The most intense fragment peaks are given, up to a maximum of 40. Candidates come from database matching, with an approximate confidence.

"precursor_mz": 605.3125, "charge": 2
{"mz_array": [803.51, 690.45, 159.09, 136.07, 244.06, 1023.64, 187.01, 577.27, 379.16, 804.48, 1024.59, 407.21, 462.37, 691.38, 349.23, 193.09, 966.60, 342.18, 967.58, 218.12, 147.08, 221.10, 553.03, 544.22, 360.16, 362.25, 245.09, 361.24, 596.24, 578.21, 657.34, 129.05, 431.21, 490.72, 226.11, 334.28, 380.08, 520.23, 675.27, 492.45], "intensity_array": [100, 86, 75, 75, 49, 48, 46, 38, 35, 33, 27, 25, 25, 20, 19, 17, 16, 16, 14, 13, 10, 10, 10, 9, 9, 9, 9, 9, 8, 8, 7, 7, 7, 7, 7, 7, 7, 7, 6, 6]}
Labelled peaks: y(1) 147.08, y(2) 218.12, y(3) 349.23, y(4) 462.37, y(5) 577.27, y(6) 690.45, y(7) 803.51, y(8) 966.60, y(9) 1023.64, b(2) 187.01, b(3) 244.06, b(4) 407.21, b(5) 520.23, y(1)-H2O 129.05, b(3)-H2O 226.11, a(2) 159.09, a(4) 379.16, a(5) 492.45, precursor-H2O++ 596.24, imm Y 136.07, y(5) isotope 578.21, y(6) isotope 691.38, y(7) isotope 804.48, y(9) isotope 1024.59
Peptide candidates:
- DAGYLLDLMAK (confidence 0.99)
Modifications: none
Formula: C54H88N12O17S
Error: -0.5 ppm
Matched intensity: 84%
Taxon: Ruminiclostridium cellulolyticum
Observed mass: 1208.610 Da

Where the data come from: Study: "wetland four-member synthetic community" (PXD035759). Digest: trypsin. Which instrument and fragmentation? LTQ Orbitrap Elite and HCD. Fragment masses are of low resolution, good to about 0.5 m/z.